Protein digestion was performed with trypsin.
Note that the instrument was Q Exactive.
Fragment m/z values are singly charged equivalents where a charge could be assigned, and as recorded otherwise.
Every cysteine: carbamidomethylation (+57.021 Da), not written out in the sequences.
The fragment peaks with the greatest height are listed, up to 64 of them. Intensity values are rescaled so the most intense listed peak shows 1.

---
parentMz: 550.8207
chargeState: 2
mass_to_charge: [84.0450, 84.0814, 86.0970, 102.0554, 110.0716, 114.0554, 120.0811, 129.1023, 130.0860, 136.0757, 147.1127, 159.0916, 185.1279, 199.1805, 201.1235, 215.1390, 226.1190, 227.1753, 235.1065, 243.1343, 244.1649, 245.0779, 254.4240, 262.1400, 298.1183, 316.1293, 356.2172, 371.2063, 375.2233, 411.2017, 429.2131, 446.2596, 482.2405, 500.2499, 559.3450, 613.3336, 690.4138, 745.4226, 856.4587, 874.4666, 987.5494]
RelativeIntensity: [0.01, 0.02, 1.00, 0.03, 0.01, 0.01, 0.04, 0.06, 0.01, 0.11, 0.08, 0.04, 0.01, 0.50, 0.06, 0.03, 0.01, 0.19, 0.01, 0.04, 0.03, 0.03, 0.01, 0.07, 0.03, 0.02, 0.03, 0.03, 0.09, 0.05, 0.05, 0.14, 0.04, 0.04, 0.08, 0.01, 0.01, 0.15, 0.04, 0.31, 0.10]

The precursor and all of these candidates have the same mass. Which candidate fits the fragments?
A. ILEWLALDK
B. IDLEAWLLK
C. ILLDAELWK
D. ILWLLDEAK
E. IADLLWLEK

Option A.

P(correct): 99%
Matched peaks: 86.0970 (imm(L/I)) | 199.1805 (a2) | 874.4666 (y7) | 227.1753 (b2) | 745.4226 (y6) | 446.2596 (y4) | 987.5494 (y8) | 375.2233 (y3) | 559.3450 (y5) | 147.1127 (y1) | 262.1400 (y2) | 129.1023 (y1-H2O) | 411.2017 (int LEW-H2O) | 429.2131 (int LEW) | 856.4587 (y7-H2O) | 159.0916 (imm(W)) | 500.2499 (int EWLA) | 243.1343 (int LE) | 215.1390 (int LE-CO) | 371.2063 (int WLA) | 356.2172 (b3) | 298.1183 (int EW-H2O) | 102.0554 (imm(E)) | 316.1293 (int EW) | 84.0814 (imm(K-NH3)) | 185.1279 (int LA) | 84.0450 (imm(E-H2O)) | 130.0860 (y1-NH3)